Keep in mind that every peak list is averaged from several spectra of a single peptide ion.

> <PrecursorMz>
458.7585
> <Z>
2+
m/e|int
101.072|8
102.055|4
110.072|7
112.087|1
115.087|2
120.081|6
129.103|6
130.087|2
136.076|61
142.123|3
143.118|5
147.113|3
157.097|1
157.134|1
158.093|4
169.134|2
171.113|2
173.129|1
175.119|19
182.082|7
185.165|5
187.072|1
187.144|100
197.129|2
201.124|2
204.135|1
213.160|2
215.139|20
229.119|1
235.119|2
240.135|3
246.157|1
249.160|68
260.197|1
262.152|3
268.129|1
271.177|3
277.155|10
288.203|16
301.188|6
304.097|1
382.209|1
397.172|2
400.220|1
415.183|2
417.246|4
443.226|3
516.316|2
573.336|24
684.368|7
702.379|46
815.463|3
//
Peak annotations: y1 +R at 175.12, y2 +I at 288.20, y3 +E at 417.25, y4 +V at 516.32, y5 +G at 573.34, y6 +E at 702.38, y7 +L at 815.46, b2 +TL at 215.14, y1-NH3 at 158.09, y2-NH3 at 271.18, y3-NH3 at 400.22, y6-H2O at 684.37, b2-H2O at 197.13, a2 at 187.14, int(GV-CO) at 129.10, int(GV) at 157.10, int(EG) at 187.07, int(VE-CO) at 201.12, int(VE) at 229.12, int(EGVE) at 415.18, E immonium at 102.06, R-NH3 immonium at 112.09
Possible identities:
1) TLEGVEIR [99%]
Monoisotopic mass: 915.5025 Da
Cleavages seen: 7 of 7
Protein: Glutathione-regulated potassium-efflux system ancillary protein KefF (kefF, P0A754)
Order taken from the database: none

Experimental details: Taxonomy: Escherichia coli. Tandem mass spectra were obtained by HCD.